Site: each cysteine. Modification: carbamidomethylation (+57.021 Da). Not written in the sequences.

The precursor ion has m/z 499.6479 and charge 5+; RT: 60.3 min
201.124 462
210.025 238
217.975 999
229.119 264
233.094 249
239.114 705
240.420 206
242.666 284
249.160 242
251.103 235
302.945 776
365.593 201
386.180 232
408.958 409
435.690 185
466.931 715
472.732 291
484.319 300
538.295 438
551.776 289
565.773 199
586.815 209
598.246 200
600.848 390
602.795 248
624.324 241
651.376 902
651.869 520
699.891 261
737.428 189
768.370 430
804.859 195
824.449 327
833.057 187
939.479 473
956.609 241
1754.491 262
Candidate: THFGGGKTTGFGMIYDSLDYAKK
Estimated confidence: probable, 90%
Other candidates: none
Mods: none; Mass error: +1.3 ppm; Matched intensity: 28%; Source protein: Small ribosomal subunit protein eS24 (RPS24, P62847); Protein's organism: Homo sapiens
Fragment annotation: [(239.11, "b2"), (939.48, "y8"), (768.37, "b8-H2O"), (824.45, "y7"), (472.73, "b10++"), (551.78, "y9++"), (229.12, "b7+++"), (624.32, "y5"), (386.18, "b3"), (565.77, "b12-H2O++"), (737.43, "y6")]

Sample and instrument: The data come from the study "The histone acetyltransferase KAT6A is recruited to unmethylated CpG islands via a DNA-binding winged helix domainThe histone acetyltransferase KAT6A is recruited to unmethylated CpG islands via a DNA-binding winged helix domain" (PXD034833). Taxonomy: Homo sapiens. Sample details: strain: HEK293; material: cells; extract: FLAG immunoprecipitation. Protease used: trypsin. For these measurements the instrument was Q Exactive HF and fragmentation was done by HCD.